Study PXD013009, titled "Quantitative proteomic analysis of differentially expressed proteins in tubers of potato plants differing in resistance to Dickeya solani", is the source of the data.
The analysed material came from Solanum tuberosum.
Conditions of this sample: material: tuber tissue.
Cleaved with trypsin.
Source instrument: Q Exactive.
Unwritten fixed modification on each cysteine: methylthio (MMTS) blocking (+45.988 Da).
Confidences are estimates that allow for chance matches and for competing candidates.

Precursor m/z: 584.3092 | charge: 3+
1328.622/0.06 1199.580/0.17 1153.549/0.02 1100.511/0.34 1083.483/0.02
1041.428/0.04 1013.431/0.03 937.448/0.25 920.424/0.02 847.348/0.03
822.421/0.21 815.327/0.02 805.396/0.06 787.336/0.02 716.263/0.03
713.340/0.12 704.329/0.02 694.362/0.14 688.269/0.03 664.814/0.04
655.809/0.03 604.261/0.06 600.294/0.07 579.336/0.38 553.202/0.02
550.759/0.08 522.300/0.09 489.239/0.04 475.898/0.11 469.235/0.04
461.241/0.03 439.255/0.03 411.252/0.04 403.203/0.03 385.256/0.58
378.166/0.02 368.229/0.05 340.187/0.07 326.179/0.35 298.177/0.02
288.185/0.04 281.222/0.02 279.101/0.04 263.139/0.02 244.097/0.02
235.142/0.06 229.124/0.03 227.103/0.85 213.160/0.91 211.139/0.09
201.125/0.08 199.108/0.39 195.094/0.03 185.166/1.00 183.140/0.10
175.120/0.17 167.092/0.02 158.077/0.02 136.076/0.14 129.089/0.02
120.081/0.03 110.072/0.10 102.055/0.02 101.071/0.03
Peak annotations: 175.120 = y1; 385.256 = y3; 579.336 = y5; 694.362 = y6; 822.421 = y7; 937.448 = y8; 1100.511 = y9; 550.759 = y9²⁺; 1199.580 = y10; 600.294 = y10²⁺; 1328.622 = y11; 664.814 = y11²⁺; 713.340 = y12²⁺; 475.898 = y12³⁺; 213.160 = b2; 368.229 = y3-NH3; 805.396 = y7-NH3; 403.203 = y7-NH3²⁺; 920.424 = y8-NH3; 1083.483 = y9-NH3; 655.809 = y11-H2O²⁺; 704.329 = y12-H2O²⁺; 185.166 = a2; 199.108 = internal PE-CO; 227.103 = internal PE; 235.142 = internal VY-CO; 263.139 = internal VY; 340.187 = internal LPE; 378.166 = internal VYD; 439.255 = internal VLPE; 604.261 = internal PEVYD; 101.071 = imm. Q; 102.055 = imm. E; 110.072 = imm. H; 136.076 = imm. Y
ID: LVLPEVYDQDGHPLR
ID confidence: secure, 99%
Other possibilities: none
PTMs: none
Molecular formula: C79H123N21O24
Calculated monoisotopic mass: 1749.9050 Da
Precursor error: +0.4 ppm
Share of listed intensity explained: 83%
Bond coverage: 11 of 14
Order taken from the database: L1-V2, G11-H12, P13-L14